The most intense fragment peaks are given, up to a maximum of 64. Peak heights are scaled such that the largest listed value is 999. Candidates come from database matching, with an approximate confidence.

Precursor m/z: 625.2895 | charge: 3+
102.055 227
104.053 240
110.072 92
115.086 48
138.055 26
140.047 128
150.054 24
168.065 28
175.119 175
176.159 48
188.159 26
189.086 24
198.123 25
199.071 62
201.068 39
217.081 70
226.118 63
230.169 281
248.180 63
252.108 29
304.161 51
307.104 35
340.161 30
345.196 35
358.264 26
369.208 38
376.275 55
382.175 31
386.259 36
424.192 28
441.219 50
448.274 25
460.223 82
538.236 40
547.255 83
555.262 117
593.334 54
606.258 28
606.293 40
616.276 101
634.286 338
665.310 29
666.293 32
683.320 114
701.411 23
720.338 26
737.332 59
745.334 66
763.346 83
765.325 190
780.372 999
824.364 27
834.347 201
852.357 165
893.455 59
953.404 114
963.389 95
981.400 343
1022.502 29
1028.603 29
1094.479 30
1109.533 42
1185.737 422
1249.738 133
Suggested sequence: [+229.1629]-DDSSMSELPQNHER (0.99)
PTMs: a TMT 6/10/11-plex tag on the N-terminus
Intensity explained: 78%
Cleavages seen: 13 of 13
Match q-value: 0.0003
Protein: GMP synthase (glutamine-hydrolyzing) (NEMVEDRAFT_v1g191624, A7SNA7)
Residues: 22-35
Protein's organism: Nematostella vectensis
Ions assigned:
* 102.055 = imm. E
* 104.053 = imm. M
* 110.072 = imm. H
* 175.119 = y1
* 189.086 = internal-SE-CO
* 198.123 = internal-PQ-CO
* 199.071 = internal-SE-H2O
* 217.081 = internal-SE
* 226.118 = internal-PQ
* 230.169 = whole tag
* 252.108 = internal-NH
* 304.161 = y2
* 340.161 = internal-PQN
* 345.196 = b1
* 382.175 = y6-NH3++
* 424.192 = y3-NH3
* 441.219 = y3
* 460.223 = b2
* 538.236 = y4-NH3
* 547.255 = b3
* 555.262 = y4
* 606.258 = internal-PQNHE
* 606.293 = a4
* 616.276 = b4-H2O
* 634.286 = b4
* 665.310 = y5-H2O
* 666.293 = y5-NH3
* 683.320 = y5
* 737.332 = a5
* 763.346 = y6-NH3
* 765.325 = b5
* 780.372 = y6
* 824.364 = a6
* 834.347 = b6-H2O
* 852.357 = b6
* 893.455 = y7
* 953.404 = a7
* 963.389 = b7-H2O
* 981.400 = b7
* 1022.502 = y8
* 1094.479 = b8
* 1109.533 = y9

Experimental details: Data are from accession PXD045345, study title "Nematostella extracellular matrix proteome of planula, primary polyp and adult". The sample analysed here came from Nematostella vectensis. Conditions of this sample: material: decellularized mesoglea (extracellular matrix). Protein cleavage by trypsin. These spectra were measured on Q Exactive.